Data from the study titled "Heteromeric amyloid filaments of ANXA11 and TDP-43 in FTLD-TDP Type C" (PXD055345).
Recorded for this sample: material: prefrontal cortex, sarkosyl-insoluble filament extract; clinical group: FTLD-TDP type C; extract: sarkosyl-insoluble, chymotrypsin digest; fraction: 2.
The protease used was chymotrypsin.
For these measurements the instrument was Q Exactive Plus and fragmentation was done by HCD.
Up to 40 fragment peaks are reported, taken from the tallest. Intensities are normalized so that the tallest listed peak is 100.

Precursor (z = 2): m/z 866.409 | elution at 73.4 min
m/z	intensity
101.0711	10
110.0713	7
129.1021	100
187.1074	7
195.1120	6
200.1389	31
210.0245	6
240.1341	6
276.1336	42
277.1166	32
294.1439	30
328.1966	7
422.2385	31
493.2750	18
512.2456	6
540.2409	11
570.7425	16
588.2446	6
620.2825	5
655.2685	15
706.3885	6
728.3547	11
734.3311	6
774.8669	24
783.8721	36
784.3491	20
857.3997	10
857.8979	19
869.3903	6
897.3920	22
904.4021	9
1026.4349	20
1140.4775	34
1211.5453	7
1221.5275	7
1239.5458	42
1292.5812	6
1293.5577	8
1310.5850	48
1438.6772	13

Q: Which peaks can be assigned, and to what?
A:
imm(Q)	101.0711
imm(H)	110.0713
b2	187.1074
int AK	200.1389
y2-H2O	276.1336
y2-NH3	277.1166
y2	294.1439
int AKQ	328.1966
y3	422.2385
y4	493.2750
a5	512.2456
b5	540.2409
b10²⁺	570.7425
b11²⁺	620.2825
b6	655.2685
y6	706.3885
b14-H2O²⁺	774.8669
b14²⁺	783.8721
p-H2O²⁺	857.3997
p-NH3²⁺	857.8979
b8	897.3920
b9	1026.4349
b10	1140.4775
a11	1211.5453
b11-H2O	1221.5275
b11	1239.5458
b12-H2O	1292.5812
b12-NH3	1293.5577
b12	1310.5850
b13	1438.6772

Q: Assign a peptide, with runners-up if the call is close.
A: VSTDHDEIENVAKQF (very strong)

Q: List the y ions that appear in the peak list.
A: y2, y3, y4 and y6.